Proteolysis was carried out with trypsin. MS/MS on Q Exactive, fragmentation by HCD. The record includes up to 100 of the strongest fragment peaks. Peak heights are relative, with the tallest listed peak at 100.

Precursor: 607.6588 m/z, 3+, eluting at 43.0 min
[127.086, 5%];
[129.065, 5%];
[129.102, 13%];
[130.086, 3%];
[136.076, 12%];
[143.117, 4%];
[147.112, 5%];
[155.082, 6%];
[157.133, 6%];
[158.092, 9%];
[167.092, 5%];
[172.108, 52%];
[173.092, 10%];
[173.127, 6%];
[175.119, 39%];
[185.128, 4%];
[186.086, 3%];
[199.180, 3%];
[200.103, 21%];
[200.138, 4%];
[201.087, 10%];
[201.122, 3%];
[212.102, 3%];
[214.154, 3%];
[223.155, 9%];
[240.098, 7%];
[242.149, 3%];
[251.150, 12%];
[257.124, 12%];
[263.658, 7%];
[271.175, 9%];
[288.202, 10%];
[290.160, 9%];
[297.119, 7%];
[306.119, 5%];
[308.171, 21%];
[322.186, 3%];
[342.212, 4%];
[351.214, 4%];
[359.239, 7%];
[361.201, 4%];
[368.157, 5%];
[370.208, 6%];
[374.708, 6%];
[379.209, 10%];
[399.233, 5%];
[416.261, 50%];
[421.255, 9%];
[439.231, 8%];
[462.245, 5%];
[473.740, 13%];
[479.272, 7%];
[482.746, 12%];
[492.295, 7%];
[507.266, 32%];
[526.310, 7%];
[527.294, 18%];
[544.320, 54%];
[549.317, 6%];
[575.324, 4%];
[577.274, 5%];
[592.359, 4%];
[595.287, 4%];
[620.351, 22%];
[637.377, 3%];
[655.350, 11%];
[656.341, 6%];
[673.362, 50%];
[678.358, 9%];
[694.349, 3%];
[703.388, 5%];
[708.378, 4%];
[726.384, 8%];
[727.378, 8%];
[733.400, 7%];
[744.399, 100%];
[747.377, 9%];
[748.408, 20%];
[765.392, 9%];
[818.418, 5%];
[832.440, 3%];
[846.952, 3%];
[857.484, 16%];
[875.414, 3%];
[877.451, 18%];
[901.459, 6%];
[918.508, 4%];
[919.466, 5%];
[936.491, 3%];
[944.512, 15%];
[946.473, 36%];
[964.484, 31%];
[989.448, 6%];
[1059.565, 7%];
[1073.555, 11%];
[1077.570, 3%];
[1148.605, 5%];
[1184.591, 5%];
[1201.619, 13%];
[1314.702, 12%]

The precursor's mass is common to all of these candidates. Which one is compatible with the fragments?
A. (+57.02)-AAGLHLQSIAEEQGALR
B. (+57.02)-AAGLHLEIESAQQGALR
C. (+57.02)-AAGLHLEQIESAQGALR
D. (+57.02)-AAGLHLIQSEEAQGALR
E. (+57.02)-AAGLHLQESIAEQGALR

Answer: E, (+57.02)-AAGLHLQESIAEQGALR. Counting the matched b and y ions gives 20 for A, 15 for B, 18 for C, 17 for D and 28 for E.

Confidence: 0.85
Explained peaks: 129.065 [b1], 157.133 [IA-CO internal], 158.092 [y1-NH3], 172.108 [a2], 173.092 [AE-CO internal], 173.127 [SI-CO internal], 175.119 [y1], 185.128 [IA internal], 186.086 [QG internal], 200.103 [b2], 201.087 [AE internal], 201.122 [SI internal], 214.154 [LQ-CO internal], 223.155 [LH-CO internal], 242.149 [LQ internal], 251.150 [LH internal], 257.124 [b3], 271.175 [y2-NH3], 288.202 [y2], 308.171 [GLH internal], 342.212 [y3-NH3], 359.239 [y3], 370.208 [b4], 374.708 [b7²⁺], 379.209 [HLQ internal], 399.233 [y4-NH3], 416.261 [y4], 421.255 [GLHL internal], 439.231 [b8²⁺], 473.740 [b9-H2O²⁺], 479.272 [a5], 482.746 [b9²⁺], 492.295 [LHLQ internal], 507.266 [b5], 527.294 [y5-NH3], 544.320 [y5], 592.359 [a6], 620.351 [b6], 655.350 [y6-H2O], 656.341 [y6-NH3], 673.362 [y6], 694.349 [b13-H2O²⁺], 726.384 [y13²⁺], 727.378 [y7-NH3], 744.399 [y7], 748.408 [b7], 846.952 [y16²⁺], 857.484 [y8], 877.451 [b8], 936.491 [a9], 944.512 [y9], 946.473 [b9-H2O], 964.484 [b9], 1059.565 [b10-H2O], 1073.555 [y10], 1077.570 [b10], 1148.605 [b11], 1184.591 [y11-NH3], 1201.619 [y11], 1314.702 [y12]